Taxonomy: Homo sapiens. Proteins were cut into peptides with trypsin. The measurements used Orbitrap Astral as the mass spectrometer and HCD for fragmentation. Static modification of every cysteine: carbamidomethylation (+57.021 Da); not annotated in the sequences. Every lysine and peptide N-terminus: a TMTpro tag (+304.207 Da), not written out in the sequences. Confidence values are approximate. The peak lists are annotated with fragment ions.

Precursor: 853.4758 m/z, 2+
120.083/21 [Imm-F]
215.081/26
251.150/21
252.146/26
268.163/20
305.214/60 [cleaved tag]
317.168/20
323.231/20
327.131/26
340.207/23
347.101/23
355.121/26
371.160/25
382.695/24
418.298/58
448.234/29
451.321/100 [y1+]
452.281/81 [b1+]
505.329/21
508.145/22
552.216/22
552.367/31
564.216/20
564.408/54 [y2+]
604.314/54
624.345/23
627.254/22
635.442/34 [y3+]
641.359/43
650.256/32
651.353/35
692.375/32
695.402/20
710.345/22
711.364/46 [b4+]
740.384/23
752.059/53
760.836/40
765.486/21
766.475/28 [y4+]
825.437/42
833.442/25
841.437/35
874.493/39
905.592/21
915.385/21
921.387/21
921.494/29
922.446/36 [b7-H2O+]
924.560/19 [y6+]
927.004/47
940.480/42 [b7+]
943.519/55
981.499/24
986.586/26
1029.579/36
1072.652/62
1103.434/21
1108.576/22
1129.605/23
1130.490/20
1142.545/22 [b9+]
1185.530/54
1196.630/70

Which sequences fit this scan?
FGDSAASMAIK
Match probability: 99%
Other contenders: none

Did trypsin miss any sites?
Zero missed sites.

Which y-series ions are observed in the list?
y1, y2, y3, y4 and y6.